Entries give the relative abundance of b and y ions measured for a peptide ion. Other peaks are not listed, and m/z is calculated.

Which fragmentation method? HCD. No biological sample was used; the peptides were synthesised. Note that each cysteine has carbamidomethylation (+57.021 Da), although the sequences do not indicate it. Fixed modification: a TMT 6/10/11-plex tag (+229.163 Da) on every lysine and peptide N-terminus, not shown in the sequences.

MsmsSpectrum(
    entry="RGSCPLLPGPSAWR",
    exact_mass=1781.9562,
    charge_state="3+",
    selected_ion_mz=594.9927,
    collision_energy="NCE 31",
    Mz=np.array([175.119, 308.664, 337.174, 345.681, 385.701, 394.208, 432.235, 442.243, 450.750, 507.292, 519.267, 555.818, 584.329, 616.320, 673.342, 676.371, 690.355, 711.890, 770.394, 804.930, 883.478, 900.492, 996.562, 1013.576, 1093.615]),
    abundance=np.array([7.0, 7.0, 1.0, 6.0, 34.0, 13.0, 1.0, 4.0, 73.0, 75.0, 2.0, 2.0, 5.0, 9.0, 20.0, 2.0, 2.0, 3.0, 100.0, 2.0, 12.0, 16.0, 2.0, 18.0, 3.0]),
    label=["y1", "y5^2", "y6^2", "b4^2", "y7^2", "b5^2", "y3", "y8^2", "b6^2", "b7^2", "y4", "b8^2", "b9^2", "y5", "y6", "b11^2", "b4", "b12^2", "y7", "b13^2", "y8", "b6", "y9", "b7", "y10"]
)

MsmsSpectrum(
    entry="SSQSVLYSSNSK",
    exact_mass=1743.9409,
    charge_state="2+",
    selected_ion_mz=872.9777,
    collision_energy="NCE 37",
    Mz=np.array([317.202, 376.276, 404.234, 463.308, 514.285, 532.293, 577.351, 619.325, 664.383, 718.393, 751.415, 831.477, 914.478, 994.541, 1027.562, 1081.573, 1126.631, 1213.663, 1282.648, 1341.721, 1369.680, 1428.753]),
    abundance=np.array([43.0, 66.0, 38.0, 39.0, 8.0, 54.0, 24.0, 98.0, 46.0, 100.0, 81.0, 99.0, 87.0, 47.0, 68.0, 17.0, 17.0, 28.0, 11.0, 13.0, 7.0, 16.0]),
    label=["b1", "y1", "b2", "y2", "y7^2", "b3", "y3", "b4", "y4", "b5", "y5", "b6", "y6", "b7", "y7", "b8", "y8", "y9", "b10", "y10", "b11", "y11"]
)

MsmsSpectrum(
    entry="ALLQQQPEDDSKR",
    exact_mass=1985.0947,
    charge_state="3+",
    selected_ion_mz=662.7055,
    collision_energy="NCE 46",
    Mz=np.array([175.119, 266.692, 301.207, 310.208, 367.722, 414.291, 425.235, 527.375, 532.377, 538.283, 619.409, 655.434, 734.436, 783.493, 849.463, 911.551, 978.505, 1075.558]),
    abundance=np.array([30.0, 2.0, 72.0, 23.0, 13.0, 100.0, 4.0, 60.0, 2.0, 5.0, 17.0, 28.0, 9.0, 7.0, 3.0, 2.0, 1.0, 10.0]),
    label=["y1", "y2^2", "b1", "y3^2", "y4^2", "b2", "y5^2", "b3", "y2", "y7^2", "y3", "b4", "y4", "b5", "y5", "b6", "y6", "y7"]
)

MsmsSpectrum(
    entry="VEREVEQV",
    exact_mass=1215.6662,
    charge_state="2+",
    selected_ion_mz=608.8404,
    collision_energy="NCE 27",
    Mz=np.array([246.145, 329.239, 372.216, 375.187, 421.750, 458.281, 486.272, 550.301, 759.400, 842.493, 888.442, 971.536]),
    abundance=np.array([15.0, 12.0, 18.0, 4.0, 11.0, 11.0, 87.0, 100.0, 10.0, 5.0, 10.0, 6.0]),
    label=["y2", "b1", "b4^2", "y3", "b5^2", "b2", "b6^2", "b7^2", "y6", "b5", "y7", "b6"]
)

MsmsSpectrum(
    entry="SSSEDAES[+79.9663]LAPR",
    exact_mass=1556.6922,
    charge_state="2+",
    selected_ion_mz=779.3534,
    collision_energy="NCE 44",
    Mz=np.array([175.119, 272.172, 317.202, 343.209, 404.234, 456.293, 491.266, 620.309, 735.336, 806.373, 935.416]),
    abundance=np.array([65.0, 62.0, 28.0, 15.0, 14.0, 20.0, 12.0, 18.0, 100.0, 34.0, 11.0]),
    label=["y1", "y2", "b1", "y3", "b2", "y4", "b3", "b4", "b5", "b6", "b7"]
)

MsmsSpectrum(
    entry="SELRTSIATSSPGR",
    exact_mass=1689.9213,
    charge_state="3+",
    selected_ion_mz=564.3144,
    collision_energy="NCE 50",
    Mz=np.array([165.100, 175.119, 232.140, 317.202, 329.193, 358.219, 408.742, 416.225, 446.245, 452.258, 503.257, 508.801, 544.319, 559.329, 594.843, 604.305, 623.349, 675.342, 788.426, 875.458, 903.510, 976.506]),
    abundance=np.array([2.0, 100.0, 7.1, 26.5, 34.7, 8.2, 2.0, 18.4, 84.7, 16.3, 20.4, 9.2, 12.2, 30.6, 5.1, 21.4, 5.1, 32.6, 9.2, 8.2, 3.1, 10.2]),
    label=["y3^2", "y1", "y2", "b1", "y3", "b4^2", "b5^2", "y4", "b2", "b6^2", "y5", "b7^2", "b8^2", "b3", "b9^2", "y6", "y12^2", "y7", "y8", "y9", "b6", "y10"]
)

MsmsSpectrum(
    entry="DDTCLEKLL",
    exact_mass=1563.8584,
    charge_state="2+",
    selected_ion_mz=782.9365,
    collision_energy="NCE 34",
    Mz=np.array([245.186, 345.197, 460.224, 561.272, 602.444, 660.847, 717.389, 721.302, 731.486, 834.386, 844.570, 963.429, 1004.601, 1105.649, 1220.676]),
    abundance=np.array([2.0, 44.0, 94.0, 17.0, 40.0, 100.0, 61.0, 27.0, 19.0, 20.0, 11.0, 33.0, 9.0, 24.0, 9.0]),
    label=["y2", "b1", "b2", "b3", "y3", "b7^2", "b8^2", "b4", "y4", "b5", "y5", "b6", "y6", "y7", "y8"]
)

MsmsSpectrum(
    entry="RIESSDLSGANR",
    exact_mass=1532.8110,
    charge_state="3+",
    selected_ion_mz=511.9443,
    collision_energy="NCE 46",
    Mz=np.array([175.119, 193.639, 289.162, 314.703, 358.219, 360.199, 386.271, 401.735, 417.220, 459.248, 499.355, 504.252, 515.790, 559.306, 587.817, 617.337, 628.398, 732.363, 819.396, 906.428, 917.489, 1035.470, 1148.554]),
    abundance=np.array([48.0, 18.0, 5.0, 13.0, 4.0, 6.0, 8.0, 6.0, 28.0, 100.0, 2.0, 52.0, 7.0, 6.0, 5.0, 25.0, 3.0, 6.0, 4.0, 4.0, 14.0, 2.0, 1.0]),
    label=["y1", "b1^2", "y2", "b3^2", "b4^2", "y3", "b1", "b5^2", "y4", "b6^2", "b2", "y5", "b7^2", "b8^2", "b9^2", "y6", "b3", "y7", "y8", "y9", "b6", "y10", "y11"]
)

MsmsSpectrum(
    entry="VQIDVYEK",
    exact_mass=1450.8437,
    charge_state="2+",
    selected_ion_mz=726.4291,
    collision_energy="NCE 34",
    Mz=np.array([329.239, 376.276, 457.297, 505.318, 570.381, 668.382, 685.408, 767.450, 784.477, 882.477, 947.540, 995.561, 1076.583, 1123.620]),
    abundance=np.array([71.0, 52.0, 61.0, 28.0, 28.0, 49.0, 100.0, 71.0, 37.0, 52.0, 25.0, 37.0, 30.0, 52.0]),
    label=["b1", "y1", "b2", "y2", "b3", "y3", "b4", "y4", "b5", "y5", "b6", "y6", "b7", "y7"]
)

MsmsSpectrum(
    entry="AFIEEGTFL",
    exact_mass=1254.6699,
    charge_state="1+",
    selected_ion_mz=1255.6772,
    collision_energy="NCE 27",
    Mz=np.array([279.170, 301.207, 448.276, 561.360, 566.282, 690.402, 695.325, 808.409, 819.445, 876.466, 955.477, 977.514, 1124.583]),
    abundance=np.array([2.0, 32.0, 57.0, 86.0, 2.0, 95.0, 2.0, 2.0, 100.0, 48.0, 4.0, 90.0, 65.0]),
    label=["y2", "b1", "b2", "b3", "y5", "b4", "y6", "y7", "b5", "b6", "y8", "b7", "b8"]
)

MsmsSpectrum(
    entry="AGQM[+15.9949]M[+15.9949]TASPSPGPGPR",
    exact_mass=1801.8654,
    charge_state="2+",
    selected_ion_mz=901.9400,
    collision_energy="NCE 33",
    Mz=np.array([301.207, 358.229, 426.246, 486.287, 580.320, 764.405, 851.437, 922.474]),
    abundance=np.array([100.0, 25.0, 25.0, 75.0, 75.0, 75.0, 50.0, 75.0]),
    label=["b1", "b2", "y4", "b3", "y6", "y8", "y9", "y10"]
)

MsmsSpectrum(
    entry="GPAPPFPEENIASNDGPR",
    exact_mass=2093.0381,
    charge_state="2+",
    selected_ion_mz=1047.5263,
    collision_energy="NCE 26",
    Mz=np.array([175.119, 272.172, 287.192, 329.193, 384.244, 444.220, 455.282, 552.334, 645.295, 716.332, 796.456, 820.389, 904.434, 943.459, 1022.551, 1072.502, 1151.593, 1298.597, 1378.720, 1542.718, 1639.771, 1765.859]),
    abundance=np.array([2.0, 2.0, 10.0, 100.0, 2.0, 1.0, 53.0, 5.0, 2.0, 2.0, 15.0, 35.0, 6.0, 4.0, 4.0, 3.0, 3.0, 6.0, 1.0, 2.0, 7.0, 7.0]),
    label=["y1", "y2", "b1", "y3", "b2", "y4", "b3", "b4", "y6", "y7", "b6", "y15^2", "y17^2", "y9", "b8", "y10", "b9", "y12", "b11", "y14", "y15", "b15"]
)

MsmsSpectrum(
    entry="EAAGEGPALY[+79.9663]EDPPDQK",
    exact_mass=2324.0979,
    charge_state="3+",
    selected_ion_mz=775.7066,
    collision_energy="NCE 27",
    Mz=np.array([358.711, 376.276, 407.237, 464.750, 501.287, 504.334, 619.361, 687.351, 707.329, 716.414, 744.373, 813.467, 912.462, 928.494, 1025.547, 1057.536, 1268.576, 1300.566, 1397.619, 1512.646]),
    abundance=np.array([7.0, 8.0, 100.0, 6.0, 4.0, 5.0, 3.0, 9.0, 4.0, 15.0, 15.0, 35.0, 23.0, 7.0, 9.0, 3.0, 2.0, 3.0, 2.0, 18.0]),
    label=["y4^2", "y1", "y5^2", "y6^2", "b3", "y2", "y3", "b5", "y9^2", "y4", "b6", "y5", "b8", "y6", "b9", "y7", "b10", "y8", "b11", "b12"]
)

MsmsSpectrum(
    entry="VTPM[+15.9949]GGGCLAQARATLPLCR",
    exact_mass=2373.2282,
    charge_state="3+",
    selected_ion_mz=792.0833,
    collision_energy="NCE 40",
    Mz=np.array([175.119, 329.239, 335.150, 430.286, 448.234, 545.286, 593.330, 628.848, 658.370, 674.374, 685.390, 731.396, 759.418, 765.406, 788.417, 793.916, 822.427, 830.455, 845.439, 850.938, 858.940, 915.482, 1005.469, 1100.566]),
    abundance=np.array([97.8, 100.0, 13.0, 73.9, 4.3, 62.0, 5.4, 4.3, 20.7, 5.4, 9.8, 4.3, 27.2, 9.8, 4.3, 5.4, 14.1, 42.4, 6.5, 40.2, 4.3, 5.4, 7.6, 6.5]),
    label=["y1", "b1", "y2", "b2", "y3", "y4", "y10^2", "y11^2", "y5", "b4", "y12^2", "b5", "y6", "y13^2", "b6", "y14^2", "y15^2", "y7", "b7", "y16^2", "b15^2", "b16^2", "b8", "b19^2"]
)